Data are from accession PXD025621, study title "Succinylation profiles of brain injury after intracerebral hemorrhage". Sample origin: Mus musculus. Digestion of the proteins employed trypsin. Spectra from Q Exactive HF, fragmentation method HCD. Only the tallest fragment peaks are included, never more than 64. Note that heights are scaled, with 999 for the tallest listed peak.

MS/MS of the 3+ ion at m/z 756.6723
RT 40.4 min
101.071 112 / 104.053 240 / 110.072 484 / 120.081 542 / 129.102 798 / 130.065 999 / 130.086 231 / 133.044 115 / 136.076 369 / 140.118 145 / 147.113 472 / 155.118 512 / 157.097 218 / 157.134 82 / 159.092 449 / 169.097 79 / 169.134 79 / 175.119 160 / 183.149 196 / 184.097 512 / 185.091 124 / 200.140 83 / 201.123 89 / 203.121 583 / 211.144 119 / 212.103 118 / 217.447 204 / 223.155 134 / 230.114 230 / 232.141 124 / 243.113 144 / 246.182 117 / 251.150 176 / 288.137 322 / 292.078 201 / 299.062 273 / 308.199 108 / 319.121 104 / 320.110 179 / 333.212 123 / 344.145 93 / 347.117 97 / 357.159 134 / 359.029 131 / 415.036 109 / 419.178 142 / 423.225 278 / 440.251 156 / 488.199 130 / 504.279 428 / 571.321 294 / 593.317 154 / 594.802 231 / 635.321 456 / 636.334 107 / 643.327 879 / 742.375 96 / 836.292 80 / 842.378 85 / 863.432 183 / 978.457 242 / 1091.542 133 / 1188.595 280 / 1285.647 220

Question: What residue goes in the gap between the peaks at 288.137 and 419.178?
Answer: The residue mass of methionine (M) is 131.040, which matches the gap of 131.041.

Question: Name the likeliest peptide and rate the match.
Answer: VMGMMC[Carbamidomethyl]WSPPLDK[Succinyl]MGNSVK
Confidence in the match: 90%

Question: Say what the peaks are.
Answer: 643.327 [y11++]; 129.102 [y1-H2O]; 203.121 [a2]; 147.113 [y1]; 635.321 [y6]; 159.092 [imm. W]; 504.279 [y5]; 288.137 [b3]; 1188.595 [y10]; 423.225 [int PPLD]; 978.457 [y8]; 104.053 [imm. M]; 130.086 [y1-NH3]; 594.802 [y10++]; 1285.647 [y11]; 863.432 [y7]; 320.110 [int MGM]; 419.178 [b4]; 1091.542 [y9]; 333.212 [y3]; 246.182 [y2]; 133.044 [imm. C(cam)]; 308.199 [int PPL]

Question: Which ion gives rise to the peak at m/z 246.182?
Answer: Identity of m/z 246.182: y2 - the last 2 residues (VK), charge 1+.

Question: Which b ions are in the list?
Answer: b3 and b4.

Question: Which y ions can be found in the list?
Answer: y1, y2, y3, y5, y6, y7, y8, y9, y10 and y11.

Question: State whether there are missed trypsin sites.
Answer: No missed cleavages.